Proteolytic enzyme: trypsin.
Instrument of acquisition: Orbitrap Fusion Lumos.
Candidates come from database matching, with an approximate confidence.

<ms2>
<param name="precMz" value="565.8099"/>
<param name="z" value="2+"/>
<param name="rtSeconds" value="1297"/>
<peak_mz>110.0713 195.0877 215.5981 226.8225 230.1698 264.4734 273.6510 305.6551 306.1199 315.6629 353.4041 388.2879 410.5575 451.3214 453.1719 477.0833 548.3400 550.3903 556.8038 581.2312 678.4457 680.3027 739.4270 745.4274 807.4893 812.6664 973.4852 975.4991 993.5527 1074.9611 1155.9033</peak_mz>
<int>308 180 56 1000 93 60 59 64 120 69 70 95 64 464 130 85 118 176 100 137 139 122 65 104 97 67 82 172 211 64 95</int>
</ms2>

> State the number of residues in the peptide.
It has 7 residues.

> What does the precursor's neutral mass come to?
From (m/z − 1.00728) × 2 we get 1129.605 Da.

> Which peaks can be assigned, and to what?
451.3214 y1
550.3903 y2
678.4457 y3
807.4893 y4
993.5527 y6
195.0877 b2
453.1719 b4
581.2312 b5
680.3027 b6
306.1199 b3-H2O
556.8038 precursor-H2O^2+
110.0713 imm. H

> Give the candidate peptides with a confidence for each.
HGEEQVK[+304.2071]
How sure: very high, 99%

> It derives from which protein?
2,3-bisphosphoglycerate-dependent phosphoglycerate mutase (gpmA, Q6MJP3), residues 105 to 111.

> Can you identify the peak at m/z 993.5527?
The peak at m/z 993.5527 is y6: the last 6 residues (GEEQVK), charge 1+.